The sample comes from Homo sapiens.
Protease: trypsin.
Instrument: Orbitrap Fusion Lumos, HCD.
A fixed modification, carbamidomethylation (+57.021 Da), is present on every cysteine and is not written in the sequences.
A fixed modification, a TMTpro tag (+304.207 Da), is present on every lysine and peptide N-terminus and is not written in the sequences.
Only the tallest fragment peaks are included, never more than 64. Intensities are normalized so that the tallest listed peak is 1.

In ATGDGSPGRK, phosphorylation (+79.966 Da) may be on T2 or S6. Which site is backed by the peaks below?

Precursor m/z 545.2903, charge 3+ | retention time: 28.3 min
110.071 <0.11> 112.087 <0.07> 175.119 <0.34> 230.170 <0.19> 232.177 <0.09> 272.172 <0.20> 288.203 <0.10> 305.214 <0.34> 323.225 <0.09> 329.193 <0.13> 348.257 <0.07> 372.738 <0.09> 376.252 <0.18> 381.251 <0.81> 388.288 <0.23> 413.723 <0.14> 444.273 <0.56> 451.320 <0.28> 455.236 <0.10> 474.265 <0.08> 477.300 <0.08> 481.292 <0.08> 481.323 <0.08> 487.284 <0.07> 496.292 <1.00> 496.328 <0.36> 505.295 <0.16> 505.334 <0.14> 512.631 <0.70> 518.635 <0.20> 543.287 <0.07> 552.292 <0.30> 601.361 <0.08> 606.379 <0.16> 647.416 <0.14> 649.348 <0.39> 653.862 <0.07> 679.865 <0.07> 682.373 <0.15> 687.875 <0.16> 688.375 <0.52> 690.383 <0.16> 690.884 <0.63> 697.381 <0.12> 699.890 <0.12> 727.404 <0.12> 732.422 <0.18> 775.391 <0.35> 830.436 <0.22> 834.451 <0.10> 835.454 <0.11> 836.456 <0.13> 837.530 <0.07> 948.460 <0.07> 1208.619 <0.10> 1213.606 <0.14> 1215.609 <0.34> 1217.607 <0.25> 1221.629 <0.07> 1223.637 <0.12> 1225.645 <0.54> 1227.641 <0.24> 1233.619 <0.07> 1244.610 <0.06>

The signal assigned to b2 at 477.300 and b4 at 649.348 is compatible with S6 and not with T2. Modified at S6: ATGDGS(+79.97)PGRK.

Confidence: secure
Peak identities:
m/z 112.087: immonium R-NH3
m/z 305.214: cleaved tag
m/z 348.257: a1
m/z 372.738: y4-NH3++
m/z 376.252: b1
m/z 381.251: y4++
m/z 444.273: y6-H3PO4++
m/z 451.320: y1
m/z 477.300: b2
m/z 512.631: p-H3PO4+++
m/z 543.287: b9-H3PO4++
m/z 647.416: y3-NH3
m/z 649.348: b4
m/z 775.391: b6-H3PO4